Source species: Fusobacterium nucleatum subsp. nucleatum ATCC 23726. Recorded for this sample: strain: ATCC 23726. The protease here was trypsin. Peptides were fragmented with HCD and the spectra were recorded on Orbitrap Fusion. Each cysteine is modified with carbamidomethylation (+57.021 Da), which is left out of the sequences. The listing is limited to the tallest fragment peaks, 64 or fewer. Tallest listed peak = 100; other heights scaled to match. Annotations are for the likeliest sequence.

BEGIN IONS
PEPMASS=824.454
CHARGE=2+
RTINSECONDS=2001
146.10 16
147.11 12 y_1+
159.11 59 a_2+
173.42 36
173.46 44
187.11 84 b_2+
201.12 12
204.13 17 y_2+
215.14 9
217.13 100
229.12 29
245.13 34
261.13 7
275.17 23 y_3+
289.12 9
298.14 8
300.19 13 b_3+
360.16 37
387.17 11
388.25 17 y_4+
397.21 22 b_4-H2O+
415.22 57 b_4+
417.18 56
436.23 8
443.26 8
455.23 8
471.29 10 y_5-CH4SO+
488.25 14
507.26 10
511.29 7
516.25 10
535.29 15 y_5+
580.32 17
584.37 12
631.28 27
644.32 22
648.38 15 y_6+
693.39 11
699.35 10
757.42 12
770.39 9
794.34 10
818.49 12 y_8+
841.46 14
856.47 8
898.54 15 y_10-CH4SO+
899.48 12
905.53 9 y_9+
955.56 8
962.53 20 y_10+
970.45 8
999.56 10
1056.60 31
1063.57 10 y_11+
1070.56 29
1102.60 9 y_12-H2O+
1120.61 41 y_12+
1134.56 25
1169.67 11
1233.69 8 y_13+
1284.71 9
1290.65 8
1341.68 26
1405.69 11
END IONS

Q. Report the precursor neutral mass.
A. 1646.893 Da, found by subtracting 1.00728 from the m/z and multiplying the difference by 2.

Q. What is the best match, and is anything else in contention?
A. SVIDIGTGSGILM[Oxidation]IAGK (0.99)

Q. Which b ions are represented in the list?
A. b2, b3 and b4.

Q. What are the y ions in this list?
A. y1, y2, y3, y4, y5, y6, y8, y9, y10, y11, y12 and y13.